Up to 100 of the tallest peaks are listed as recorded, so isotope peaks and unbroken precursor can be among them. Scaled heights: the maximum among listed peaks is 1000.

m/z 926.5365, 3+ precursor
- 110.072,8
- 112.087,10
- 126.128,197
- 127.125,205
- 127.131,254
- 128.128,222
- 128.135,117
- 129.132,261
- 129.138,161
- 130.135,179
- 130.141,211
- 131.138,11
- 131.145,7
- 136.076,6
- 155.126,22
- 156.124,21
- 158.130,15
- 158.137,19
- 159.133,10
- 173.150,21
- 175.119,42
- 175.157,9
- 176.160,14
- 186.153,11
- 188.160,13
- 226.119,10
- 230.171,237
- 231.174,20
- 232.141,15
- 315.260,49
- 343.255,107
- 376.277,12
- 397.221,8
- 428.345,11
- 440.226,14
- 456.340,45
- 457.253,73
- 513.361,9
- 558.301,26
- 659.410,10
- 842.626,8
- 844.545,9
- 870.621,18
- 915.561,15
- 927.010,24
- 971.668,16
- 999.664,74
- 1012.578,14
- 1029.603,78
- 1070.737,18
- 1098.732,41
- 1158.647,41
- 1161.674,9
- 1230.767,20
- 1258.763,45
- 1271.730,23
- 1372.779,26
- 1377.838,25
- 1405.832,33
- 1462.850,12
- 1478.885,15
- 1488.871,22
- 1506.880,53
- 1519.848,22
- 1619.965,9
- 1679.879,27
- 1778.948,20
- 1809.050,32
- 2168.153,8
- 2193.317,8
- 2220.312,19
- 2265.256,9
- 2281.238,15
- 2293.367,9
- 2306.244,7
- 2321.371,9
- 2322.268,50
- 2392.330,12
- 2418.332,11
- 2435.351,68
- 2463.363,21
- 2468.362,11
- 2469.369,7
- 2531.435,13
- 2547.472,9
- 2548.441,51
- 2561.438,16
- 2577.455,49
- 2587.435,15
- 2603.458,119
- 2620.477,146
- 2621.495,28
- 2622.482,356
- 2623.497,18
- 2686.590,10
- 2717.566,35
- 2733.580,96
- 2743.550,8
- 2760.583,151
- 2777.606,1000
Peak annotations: y1 175.119 | y2 232.141 | y4 457.253 | y5 558.301 | y6 915.561 | y7 1029.603 | y8 1158.647 | y9 1271.730 | y10 1372.779 | y11 1519.848 | y12 1679.879 | y13 1778.948 | y15 2265.256 | y16 2322.268 | y17 2435.351 | b1 343.255 | b2 456.340 | b3 513.361 | b4 870.621 | b5 999.664 | b6 1098.732 | b7 1258.763 | b8 1405.832 | b9 1506.880 | b10 1619.965 | b13 2220.312 | b14 2321.371 | y4-NH3 440.226 | y7-NH3 1012.578 | y17-NH3 2418.332 | b9-H2O 1488.871 | a1 315.260 | a2 428.345 | a4 842.626 | a5 971.668 | a6 1070.737 | a7 1230.767 | a8 1377.838 | a9 1478.885 | a14 2293.367 | parent 2777.606 | imm(R-NH3) 112.087 | cleaved tag 230.171 | tag reporter 126.128 | tag reporter 127.125 | tag reporter 127.131 | tag reporter 128.128 | tag reporter 128.135 | tag reporter 129.132 | tag reporter 129.138 | tag reporter 130.135 | tag reporter 130.141 | tag reporter 131.138 | tag reporter 131.145 | cleaved tag isotope 231.174
Likeliest peptide: [TMT6plex]-LIGK[TMT6plex]EVC[Carbamidomethyl]FTIENK[TMT6plex]TPQGR (0.99)
PTMs: a TMT 6/10/11-plex tag on the N-terminus, a TMT 6/10/11-plex tag on K4, carbamidomethylation on C7 and a TMT 6/10/11-plex tag on K13
Matched intensity: 74%
Protein: Staphylococcal nuclease domain-containing protein 1 (SND1, Q7KZF4)
Residues: 90-107
Species: Homo sapiens
Order not shown by the fragments: P15-Q16

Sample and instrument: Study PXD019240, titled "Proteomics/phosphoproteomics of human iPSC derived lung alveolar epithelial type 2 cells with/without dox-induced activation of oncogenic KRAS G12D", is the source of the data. Sample source (organism): Homo sapiens. Sample details: strain: iPSC line with NKX2-1 GFP and SFTPC tdTomato reporters; material: iPSC-derived alveolar epithelial type 2 cells; genotype: doxycycline-inducible KRAS G12D in AAVS1; extract: whole proteome; tmt mix: doxycycline vs vehicle. The proteins were cleaved with trypsin. These spectra were measured on Q Exactive HF-X. Where isotope peaks gave a fragment's charge, it was converted to its singly charged m/z.